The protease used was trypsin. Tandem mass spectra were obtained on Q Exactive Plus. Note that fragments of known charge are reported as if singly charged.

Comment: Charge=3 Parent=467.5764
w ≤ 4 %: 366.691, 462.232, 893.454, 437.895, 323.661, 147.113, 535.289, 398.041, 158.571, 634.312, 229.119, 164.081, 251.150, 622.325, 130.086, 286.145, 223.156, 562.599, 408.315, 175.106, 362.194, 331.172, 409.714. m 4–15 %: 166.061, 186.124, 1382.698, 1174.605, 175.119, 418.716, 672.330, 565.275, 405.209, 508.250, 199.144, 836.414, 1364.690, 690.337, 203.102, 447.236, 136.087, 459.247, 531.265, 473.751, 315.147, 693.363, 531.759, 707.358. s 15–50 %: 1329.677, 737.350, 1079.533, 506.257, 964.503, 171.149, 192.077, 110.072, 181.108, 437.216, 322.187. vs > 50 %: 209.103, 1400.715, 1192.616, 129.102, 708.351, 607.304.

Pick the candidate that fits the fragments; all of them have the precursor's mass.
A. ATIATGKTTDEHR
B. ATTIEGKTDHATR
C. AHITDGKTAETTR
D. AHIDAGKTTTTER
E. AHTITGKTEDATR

Answer: D
Totals of matched b and y ions: 3 for A, 2 for B, 8 for C, 16 for D and 5 for E.

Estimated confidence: firm
Assigned peaks: [(175.119, "y1+"), (405.209, "y3+"), (506.257, "y4+"), (607.304, "y5+"), (708.351, "y6+"), (447.236, "y8++"), (964.503, "y9+"), (1079.533, "y10+"), (1192.616, "y11+"), (1329.677, "y12+"), (209.103, "b2+"), (322.187, "b3+"), (437.216, "b4+"), (508.250, "b5+"), (565.275, "b6+"), (693.363, "b7+"), (690.337, "y6-H2O+"), (473.751, "y9-H2O++"), (531.265, "y10-H2O++"), (531.759, "y10-NH3++"), (1174.605, "y11-H2O+"), (181.108, "a2+"), (1400.715, "precursor+"), (175.106, "TT-CO internal"), (186.124, "GK internal"), (203.102, "TT internal"), (223.156, "HI-CO internal"), (229.119, "ID internal"), (251.150, "HI internal"), (110.072, "Imm-H")]